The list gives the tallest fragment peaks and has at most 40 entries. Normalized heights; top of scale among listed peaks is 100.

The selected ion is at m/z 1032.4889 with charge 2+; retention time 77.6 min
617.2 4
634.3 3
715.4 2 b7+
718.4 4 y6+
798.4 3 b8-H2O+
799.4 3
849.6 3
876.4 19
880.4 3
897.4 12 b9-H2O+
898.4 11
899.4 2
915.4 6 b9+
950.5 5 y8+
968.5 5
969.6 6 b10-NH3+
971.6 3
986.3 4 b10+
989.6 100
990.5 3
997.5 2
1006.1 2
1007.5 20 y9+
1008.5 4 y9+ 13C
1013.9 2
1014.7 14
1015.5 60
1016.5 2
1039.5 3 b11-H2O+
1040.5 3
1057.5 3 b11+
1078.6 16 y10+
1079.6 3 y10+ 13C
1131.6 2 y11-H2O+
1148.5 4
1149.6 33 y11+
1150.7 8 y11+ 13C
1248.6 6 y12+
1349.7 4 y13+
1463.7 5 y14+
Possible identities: {"GAEDDLNTVAAGTMTGMLYK(+6.02)": 0.99}
PTMs: a heavy SILAC label on K20 | Elemental formula: C80[13C]6H140N22O32S2 | Explained intensity: 37% | Bond coverage: 8 of 19 | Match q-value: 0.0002 | Source protein: Mitochondrial import inner membrane translocase subunit Tim23 (Timm23, Q9WTQ8) | Position in protein: 150-169 | Species: Mus musculus | Neutral mass: 2062.963 Da | Stretches of unproven order: G1-L6, T13-M14, T15-K20

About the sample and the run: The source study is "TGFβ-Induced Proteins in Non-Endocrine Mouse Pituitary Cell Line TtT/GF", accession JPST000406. Source species: Mus musculus. Conditions of this sample: strain: TtT/GF; material: cultured cells; silac mix: vehicle (light) and SB431542 TGFβ receptor I inhibitor (heavy); fraction: fraction 2. The enzyme used for digestion was trypsin. Analysis was carried out on LTQ Orbitrap. Fragment masses are of low resolution, good to about 0.5 m/z.